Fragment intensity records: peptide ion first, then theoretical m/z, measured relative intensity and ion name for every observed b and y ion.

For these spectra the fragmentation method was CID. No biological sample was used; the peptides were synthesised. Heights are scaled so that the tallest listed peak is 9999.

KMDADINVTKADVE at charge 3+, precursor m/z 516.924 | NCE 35
'701.356': 9999 <b13 2+>
'662.336': 6064 <y6>
'444.218': 3076 <b8 2+>
'788.361': 2663 <b7>
'561.234': 1761 <b5>
'561.288': 1761 <y5>
'494.742': 1166 <b9 2+>
'494.769': 1166 <y9 2+>
'674.318': 1103 <b6>
'394.684': 1091 <b7 2+>
'438.227': 1041 <y8 2+>
'761.404': 962 <y7>
'651.822': 798 <b12 2+>
'381.206': 758 <y7 2+>
'887.429': 422 <b8>
'331.671': 402 <y6 2+>
'558.790': 378 <b10 2+>
'148.060': 307 <y1>
'337.663': 282 <b6 2+>
'594.308': 272 <b11 2+>
'247.129': 249 <y2>
'433.193': 242 <y4>
'710.835': 233 <y13 2+>
'645.315': 203 <y12 2+>
'875.447': 193 <y8>
'988.477': 116 <b9>
'988.531': 116 <y9>
'446.207': 113 <b4>
'375.170': 79 <b3>
'362.156': 56 <y3>
'260.143': 54 <b2>
'281.121': 23 <b5 2+>
'281.148': 23 <y5 2+>
'552.283': 14 <y10 2+>
'223.607': 11 <b4 2+>
'1116.572': 3 <b10>
'1174.595': 2 <y11>
'188.088': 1 <b3 2+>

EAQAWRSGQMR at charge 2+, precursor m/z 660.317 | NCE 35
'595.796': 9999 <y10 2+>
'560.277': 2793 <y9 2+>
'578.271': 2624 <y5>
'1145.516': 1307 <b10>
'586.262': 832 <b5>
'491.239': 756 <y4>
'742.363': 751 <b6>
'1014.475': 661 <b9>
'496.248': 557 <y8 2+>
'1119.548': 497 <y9>
'201.087': 496 <b2>
'886.417': 352 <b8>
'400.183': 350 <b4>
'1190.585': 312 <y10>
'329.146': 274 <b3>
'460.730': 268 <y7 2+>
'573.261': 233 <b10 2+>
'829.395': 229 <b7>
'443.712': 211 <b8 2+>
'306.159': 198 <y2>
'507.741': 169 <b9 2+>
'434.218': 164 <y3>
'920.452': 140 <y7>
'367.690': 127 <y6 2+>
'734.373': 122 <y6>
'991.489': 110 <y8>
'415.201': 83 <b7 2+>

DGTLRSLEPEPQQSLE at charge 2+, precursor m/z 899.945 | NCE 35
'872.447': 9999 <b8>
'927.442': 7636 <y8>
'1098.543': 4902 <b10>
'842.431': 4658 <y15 2+>
'701.346': 4235 <y6>
'826.418': 3191 <b15 2+>
'743.405': 2455 <b7>
'1056.484': 1820 <y9>
'769.876': 1481 <b14 2+>
'726.360': 1061 <b13 2+>
'1256.600': 642 <y11>
'543.289': 640 <b5>
'1323.654': 531 <b12>
'763.396': 438 <y13 2+>
'1451.713': 366 <b13>
'1412.702': 241 <y12>
'830.389': 233 <y7>
'813.920': 228 <y14 2+>
'969.500': 221 <b9>
'630.321': 209 <b6>
'476.235': 201 <y4>
'1169.568': 192 <y10>
'598.301': 155 <b11 2+>
'1195.595': 111 <b11>
'1538.745': 103 <b14>
'348.177': 98 <y3>
'387.187': 78 <b4>
'604.294': 68 <y5>
'485.254': 64 <b9 2+>
'549.775': 63 <b10 2+>
'261.145': 59 <y2>
'274.103': 18 <b3>
'1525.786': 17 <y13>
'1651.829': 14 <b15>

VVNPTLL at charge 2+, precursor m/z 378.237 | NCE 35
'624.372': 9999 <b6>
'132.102': 3459 <y1>
'313.187': 2641 <b3>
'557.329': 2331 <y5>
'199.144': 1908 <b2>
'443.286': 1550 <y4>
'245.186': 803 <y2>
'511.287': 685 <b5>
'410.240': 297 <b4>

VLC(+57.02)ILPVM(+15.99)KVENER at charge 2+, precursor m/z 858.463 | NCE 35
'1117.567': 9999 <y9>
'1230.651': 1875 <y10>
'752.387': 1636 <y12 2+>
'486.274': 1477 <b4>
'373.190': 1394 <b3>
'599.359': 898 <b5>
'559.287': 736 <y9 2+>
'808.929': 619 <y13 2+>
'646.315': 521 <y5>
'615.829': 498 <y10 2+>
'921.446': 423 <y7>
'1343.735': 421 <y11>
'547.247': 408 <y4>
'774.410': 400 <y6>
'418.204': 349 <y3>
'672.371': 348 <y11 2+>
'1541.807': 253 <b13>
'1298.721': 252 <b11>
'1169.678': 232 <b10>
'771.407': 197 <b13 2+>
'795.480': 175 <b7>
'1020.514': 149 <y8>
'1503.766': 138 <y12>
'461.227': 137 <y7 2+>
'706.886': 104 <b12 2+>
'696.411': 86 <b6>
'942.515': 79 <b8>
'585.343': 73 <b10 2+>
'649.864': 69 <b11 2+>
'1070.610': 62 <b9>
'535.809': 57 <b9 2+>
'1412.764': 46 <b12>
'304.162': 19 <y2>

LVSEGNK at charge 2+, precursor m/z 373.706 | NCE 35
'534.252': 9999 <y5>
'213.160': 3452 <b2>
'633.320': 319 <y6>
'447.220': 212 <y4>
'318.177': 187 <y3>
'300.192': 171 <b3>
'261.156': 78 <y2>
'147.113': 74 <y1>
'429.234': 71 <b4>
'600.299': 55 <b6>
'267.630': 48 <y5 2+>
'486.256': 39 <b5>
'317.164': 31 <y6 2+>
'224.114': 8 <y4 2+>

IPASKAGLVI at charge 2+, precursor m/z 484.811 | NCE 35
'428.269': 9999 <y9 2+>
'419.263': 1836 <b9 2+>
'758.477': 1389 <y8>
'855.530': 493 <y9>
'211.144': 395 <b2>
'837.519': 395 <b9>
'687.440': 306 <y7>
'738.451': 246 <b8>
'231.170': 139 <y2>
'282.181': 134 <b3>
'497.308': 115 <b5>
'600.408': 115 <y6>
'369.213': 112 <b4>
'369.729': 112 <b8 2+>
'472.313': 62 <y5>
'625.367': 60 <b7>
'313.187': 57 <b7 2+>
'568.345': 46 <b6>
'379.742': 42 <y8 2+>
'401.276': 18 <y4>
'344.224': 11 <y7 2+>
'344.254': 11 <y3>
'300.708': 8 <y6 2+>